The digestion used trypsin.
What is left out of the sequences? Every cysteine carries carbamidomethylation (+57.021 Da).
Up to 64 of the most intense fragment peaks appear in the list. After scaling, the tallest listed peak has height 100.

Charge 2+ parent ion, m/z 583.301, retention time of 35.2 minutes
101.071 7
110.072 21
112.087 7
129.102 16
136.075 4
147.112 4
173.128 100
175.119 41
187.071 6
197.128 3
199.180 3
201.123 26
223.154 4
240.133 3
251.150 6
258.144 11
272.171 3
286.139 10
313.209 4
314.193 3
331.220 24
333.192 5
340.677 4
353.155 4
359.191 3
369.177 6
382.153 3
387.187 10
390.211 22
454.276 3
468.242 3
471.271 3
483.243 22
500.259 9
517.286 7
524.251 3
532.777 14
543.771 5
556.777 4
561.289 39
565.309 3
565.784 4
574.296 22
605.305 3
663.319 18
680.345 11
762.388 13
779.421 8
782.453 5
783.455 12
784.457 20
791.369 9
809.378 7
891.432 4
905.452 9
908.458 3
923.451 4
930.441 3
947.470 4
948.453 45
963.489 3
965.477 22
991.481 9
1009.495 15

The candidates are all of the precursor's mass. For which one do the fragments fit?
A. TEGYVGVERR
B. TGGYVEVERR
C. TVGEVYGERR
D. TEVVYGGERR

TVGEVYGERR, labeled C. Tally of matched b and y ions: 4 for A, 4 for B, 15 for C and 6 for D.

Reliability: very high, 99%
What each peak is: 175.119 -> y1 +R, 331.220 -> y2 +R, 517.286 -> y4 +GE, 680.345 -> y5 +Y, 340.677 -> y5^2+, 779.421 -> y6 +V, 390.211 -> y6^2+, 908.458 -> y7 +E, 965.477 -> y8 +G, 483.243 -> y8^2+, 532.777 -> y9^2+ +V, 201.123 -> b2 +TV, 258.144 -> b3 +G, 387.187 -> b4 +E, 991.481 -> b9, 313.209 -> y2-H2O, 314.193 -> y2-NH3, 500.259 -> y4-NH3, 663.319 -> y5-NH3, 762.388 -> y6-NH3, 891.432 -> y7-NH3, 947.470 -> y8-H2O, 948.453 -> y8-NH3, 240.133 -> b3-H2O, 369.177 -> b4-H2O, 468.242 -> b5-H2O, 173.128 -> a2, 359.191 -> a4, 963.489 -> a9, 574.296 -> p-H2O^2+, 187.071 -> int(GE), 286.139 -> int(VGE), 112.087 -> Imm-R-NH3, 136.075 -> Imm-Y